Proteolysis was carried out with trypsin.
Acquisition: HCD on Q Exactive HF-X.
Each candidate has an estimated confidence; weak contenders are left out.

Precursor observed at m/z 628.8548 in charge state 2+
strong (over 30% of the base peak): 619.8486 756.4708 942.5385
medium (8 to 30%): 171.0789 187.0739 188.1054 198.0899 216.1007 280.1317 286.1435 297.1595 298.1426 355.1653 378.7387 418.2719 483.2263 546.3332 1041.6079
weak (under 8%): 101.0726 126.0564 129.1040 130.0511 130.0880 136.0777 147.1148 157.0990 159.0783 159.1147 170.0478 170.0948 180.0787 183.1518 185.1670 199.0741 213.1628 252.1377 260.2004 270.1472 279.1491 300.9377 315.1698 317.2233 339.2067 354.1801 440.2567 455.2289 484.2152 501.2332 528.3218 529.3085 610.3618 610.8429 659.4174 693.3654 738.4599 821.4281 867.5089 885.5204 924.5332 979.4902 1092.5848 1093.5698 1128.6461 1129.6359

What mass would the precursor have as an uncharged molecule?
The expression (m/z − 1.00728) × 2 evaluates to 1255.695 Da.

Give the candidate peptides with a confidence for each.
QSVGEPLQTGLK (confident)

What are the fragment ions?
y7 756.4708 | precursor-H2O^2 619.8486 | y9 942.5385 | internal-GE 187.0739 | y10 1041.6079 | b4-NH3 355.1653 | b2-H2O 198.0899 | y7^2 378.7387 | b2 216.1007 | b3-H2O 297.1595 | y4 418.2719 | b3-NH3 298.1426 | b5-H2O 483.2263 | a2 188.1054 | internal-VGE 286.1435 | y5 546.3332 | a1 101.0726 | y1 147.1148 | b3 315.1698 | y8 885.5204 | y3 317.2233 | y11 1128.6461 | internal-PLQ 339.2067 | y1-H2O 129.1040 | internal-PLQTGL 610.3618 | b2-NH3 199.0741 | b4-H2O 354.1801 | y6 659.4174 | y5-NH3 529.3085 | y9-H2O 924.5332 | b10-H2O 979.4902 | b5-NH3 484.2152 | y7-H2O 738.4599 | y1-NH3 130.0880 | internal-TG 159.0783 | internal-VG 157.0990 | y2 260.2004 | internal-PLQT 440.2567 | y5-H2O 528.3218 | b8-H2O 821.4281 | y8-H2O 867.5089 | b7-H2O 693.3654 | b5 501.2332 | b11-NH3 1093.5698 | b11-H2O 1092.5848

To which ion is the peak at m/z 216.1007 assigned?
m/z 216.1007 is identified as b2, representing the first 2 residues (QS), charge 1+.